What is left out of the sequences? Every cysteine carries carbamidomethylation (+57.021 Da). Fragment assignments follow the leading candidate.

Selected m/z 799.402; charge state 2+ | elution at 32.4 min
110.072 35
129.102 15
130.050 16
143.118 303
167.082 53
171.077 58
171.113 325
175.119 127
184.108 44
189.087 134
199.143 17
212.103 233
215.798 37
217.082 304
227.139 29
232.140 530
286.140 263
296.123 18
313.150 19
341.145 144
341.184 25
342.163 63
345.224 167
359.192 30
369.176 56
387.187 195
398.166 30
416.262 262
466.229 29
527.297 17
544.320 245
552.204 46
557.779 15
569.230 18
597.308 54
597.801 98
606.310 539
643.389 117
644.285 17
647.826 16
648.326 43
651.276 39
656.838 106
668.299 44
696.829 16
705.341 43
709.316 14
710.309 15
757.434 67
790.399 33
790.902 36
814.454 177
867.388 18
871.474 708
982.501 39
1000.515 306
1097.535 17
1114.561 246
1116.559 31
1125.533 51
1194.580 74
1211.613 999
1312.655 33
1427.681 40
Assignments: a2 at 143.118, b2 at 171.113, y1 at 175.119, int(PN-CO) at 184.108, int(DT-CO) at 189.087, int(PN) at 212.103, int(DT) at 217.082, y2 at 232.140, b3 at 286.140, int(TPN) at 313.150, int(PNE) at 341.145, y3 at 345.224, a4 at 359.192, b4-H2O at 369.176, b4 at 387.187, int(PNEG) at 398.166, y4 at 416.262, b5-H2O at 466.229, y5-NH3 at 527.297, y5 at 544.320, y11++ at 557.779, int(PNEGGN) at 569.230, y12-H2O++ at 597.308, y12-NH3++ at 597.801, y12++ at 606.310, y6 at 643.389, y13-H2O++ at 647.826, y13-NH3++ at 648.326, y13++ at 656.838, y14-H2O++ at 705.341, b7-H2O at 709.316, y7 at 757.434, prec-H2O++ at 790.399, prec-H2O++ iso1 at 790.902, y8 at 814.454, y9 at 871.474, y10-H2O at 982.501, y10 at 1000.515, y11-NH3 at 1097.535, y11 at 1114.561, y12-NH3 at 1194.580, y12 at 1211.613, y13 at 1312.655, y14 at 1427.681
Top candidate: GLDTPNEGGNVQAIGR
Probability: 99%
PTMs: none
Monoisotopic mass: 1596.7856 Da
Cleavages seen: 14 of 15
From protein: NADH-quinone oxidoreductase subunit J (nuoJ, Q0RRV9)
Protein positions: 138-153
Species: Frankia alni
Residues the ladder does not order: G1-L2

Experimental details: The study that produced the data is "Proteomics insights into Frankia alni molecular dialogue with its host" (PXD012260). Taxon: Frankia alni ACN14a. Sample details: strain: ACN14a. The protein sample was treated with trypsin for digestion. Measured on Q Exactive.